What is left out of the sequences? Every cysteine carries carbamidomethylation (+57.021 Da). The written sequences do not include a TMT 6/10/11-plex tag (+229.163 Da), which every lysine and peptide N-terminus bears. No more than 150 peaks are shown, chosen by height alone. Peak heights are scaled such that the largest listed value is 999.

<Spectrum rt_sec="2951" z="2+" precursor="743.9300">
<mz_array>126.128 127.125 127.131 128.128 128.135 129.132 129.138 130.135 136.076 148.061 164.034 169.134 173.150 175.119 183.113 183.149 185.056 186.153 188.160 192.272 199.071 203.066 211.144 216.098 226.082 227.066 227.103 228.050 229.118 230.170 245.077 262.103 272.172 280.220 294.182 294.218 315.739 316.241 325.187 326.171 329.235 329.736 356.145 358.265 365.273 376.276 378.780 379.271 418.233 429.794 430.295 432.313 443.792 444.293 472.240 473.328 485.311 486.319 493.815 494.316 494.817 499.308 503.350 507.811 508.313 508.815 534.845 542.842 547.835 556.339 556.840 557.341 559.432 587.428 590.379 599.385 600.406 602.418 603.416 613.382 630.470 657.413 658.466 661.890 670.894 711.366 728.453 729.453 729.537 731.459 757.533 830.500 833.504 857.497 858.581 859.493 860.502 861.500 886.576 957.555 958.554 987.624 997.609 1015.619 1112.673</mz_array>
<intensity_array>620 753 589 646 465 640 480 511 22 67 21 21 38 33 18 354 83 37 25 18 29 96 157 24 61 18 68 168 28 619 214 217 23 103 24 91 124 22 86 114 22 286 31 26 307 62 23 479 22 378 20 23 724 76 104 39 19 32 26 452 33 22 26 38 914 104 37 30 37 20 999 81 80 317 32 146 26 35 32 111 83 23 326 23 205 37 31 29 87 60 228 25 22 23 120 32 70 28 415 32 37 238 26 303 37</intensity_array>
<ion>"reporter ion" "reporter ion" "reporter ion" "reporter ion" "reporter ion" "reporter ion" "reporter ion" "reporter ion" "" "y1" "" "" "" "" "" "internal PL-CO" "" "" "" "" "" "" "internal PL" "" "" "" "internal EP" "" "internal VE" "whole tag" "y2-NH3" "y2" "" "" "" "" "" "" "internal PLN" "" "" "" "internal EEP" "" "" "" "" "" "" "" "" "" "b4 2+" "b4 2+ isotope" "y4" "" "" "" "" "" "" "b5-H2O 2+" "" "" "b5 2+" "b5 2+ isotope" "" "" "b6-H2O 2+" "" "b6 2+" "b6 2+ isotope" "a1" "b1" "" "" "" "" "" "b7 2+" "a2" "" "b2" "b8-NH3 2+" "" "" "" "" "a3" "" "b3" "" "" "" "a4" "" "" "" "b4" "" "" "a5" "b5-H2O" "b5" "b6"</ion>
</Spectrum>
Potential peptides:
1. KAVEEPLNE, very strong, 99%
Mods: only the fixed ones; Explained intensity: 73%; Backbone bonds with an ion: 8 of 8; Species: Mus musculus

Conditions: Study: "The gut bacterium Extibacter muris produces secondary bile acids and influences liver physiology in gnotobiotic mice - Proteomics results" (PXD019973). Species of origin: Mus musculus. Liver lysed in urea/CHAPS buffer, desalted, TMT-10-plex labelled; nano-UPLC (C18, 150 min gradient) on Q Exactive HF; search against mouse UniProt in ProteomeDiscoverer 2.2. The sample: material: liver. Proteins were cut into peptides with trypsin. Instrument for these spectra: Q Exactive HF.